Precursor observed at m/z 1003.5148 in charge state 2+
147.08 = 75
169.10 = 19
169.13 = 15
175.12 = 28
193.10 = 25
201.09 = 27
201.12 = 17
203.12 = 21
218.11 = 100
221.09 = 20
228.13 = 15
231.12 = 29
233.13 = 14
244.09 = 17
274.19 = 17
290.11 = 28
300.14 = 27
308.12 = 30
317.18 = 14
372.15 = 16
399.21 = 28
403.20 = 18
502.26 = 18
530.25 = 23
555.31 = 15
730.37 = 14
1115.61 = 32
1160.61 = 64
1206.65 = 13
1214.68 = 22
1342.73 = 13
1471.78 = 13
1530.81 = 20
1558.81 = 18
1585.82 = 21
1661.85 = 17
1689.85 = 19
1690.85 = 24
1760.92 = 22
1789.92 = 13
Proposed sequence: GYSLNEQVIRPAMVMVAQ
Certainty: 99%
Alternatives: none
Mods: none; Explained intensity: 84%; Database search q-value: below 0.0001; Observed mass: 2005.015 Da; Residues the ladder does not order: G1-Y2, I9-R10, P11-M13
Peak identities:
218.11 y(2)+
147.08 y(1)+
1160.61 b(10)+
1115.61 y(10)+
308.12 b(3)+
231.12 internal MV
399.21 internal PAMV
290.11 b(3)-H2O+
300.14 internal PAM
201.09 y(2)-NH3+
193.10 a(2)+
1690.85 b(15)+ iso1
530.25 internal PAMVM
1214.68 y(11)+
203.12 internal MV-CO
1585.82 y(14)+
221.09 b(2)+
1530.81 a(14)+
1689.85 b(15)+
169.10 internal PA
403.20 b(4)-H2O+
1558.81 b(14)+
1661.85 a(15)+
201.12 internal SL
244.09 internal NE
372.15 internal NEQ
228.13 internal LN
730.37 b(13)++
317.18 y(3)+
1471.78 y(13)+
1342.73 y(12)+

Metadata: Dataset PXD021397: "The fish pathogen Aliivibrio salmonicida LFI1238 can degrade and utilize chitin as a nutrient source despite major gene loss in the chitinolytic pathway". The sample was prepared from Aliivibrio salmonicida LFI1238. Sample details: strain: LFI1238; medium: minimal medium with 1% beta-chitin as sole carbon source; time: mid-exponential phase. Proteins were cut into peptides with trypsin. Fragmentation by HCD; spectra measured on Q Exactive.